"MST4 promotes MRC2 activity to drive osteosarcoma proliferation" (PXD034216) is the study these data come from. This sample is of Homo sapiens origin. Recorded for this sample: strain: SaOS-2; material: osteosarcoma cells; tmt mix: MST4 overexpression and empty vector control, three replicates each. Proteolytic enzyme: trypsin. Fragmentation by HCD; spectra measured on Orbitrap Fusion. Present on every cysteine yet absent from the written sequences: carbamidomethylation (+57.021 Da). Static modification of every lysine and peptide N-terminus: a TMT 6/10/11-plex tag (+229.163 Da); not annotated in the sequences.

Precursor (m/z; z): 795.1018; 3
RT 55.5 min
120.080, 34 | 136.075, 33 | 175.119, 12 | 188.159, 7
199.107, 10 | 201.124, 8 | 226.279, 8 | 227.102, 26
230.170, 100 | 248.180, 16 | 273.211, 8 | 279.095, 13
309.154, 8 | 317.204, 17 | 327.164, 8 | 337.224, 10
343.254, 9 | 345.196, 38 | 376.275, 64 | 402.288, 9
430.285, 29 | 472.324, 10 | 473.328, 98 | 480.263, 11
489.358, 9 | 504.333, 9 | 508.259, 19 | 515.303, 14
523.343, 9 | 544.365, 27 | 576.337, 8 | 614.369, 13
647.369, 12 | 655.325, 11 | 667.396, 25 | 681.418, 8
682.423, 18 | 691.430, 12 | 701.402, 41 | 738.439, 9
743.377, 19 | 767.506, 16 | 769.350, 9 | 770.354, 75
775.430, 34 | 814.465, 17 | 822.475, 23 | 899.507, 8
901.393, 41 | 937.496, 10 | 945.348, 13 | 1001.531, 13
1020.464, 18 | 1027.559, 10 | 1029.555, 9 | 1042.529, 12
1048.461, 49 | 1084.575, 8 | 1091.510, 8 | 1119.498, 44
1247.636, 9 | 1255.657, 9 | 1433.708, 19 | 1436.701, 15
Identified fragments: F immonium at 120.08; tag ion at 230.17; b(1) at 343.25; y(1) at 376.28; b(3) at 515.30; y(2) at 523.34; b(4) at 614.37; y(4) at 667.40; b(5) at 701.40; y(5) at 814.47; b(7) at 899.51; b(8) at 1027.56; y(7) at 1029.56
Putative IDs:
* LGDVSPTQIDVSQFGSFK (very high, 99%)
Precursor mass error: -0.0 ppm
Share of listed intensity explained: 27%
Cleavages seen: 11 of 17
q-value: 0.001
Stretches of unproven order: G2-D3, P6-T7, I9-V11, S12-Q13, G15-S16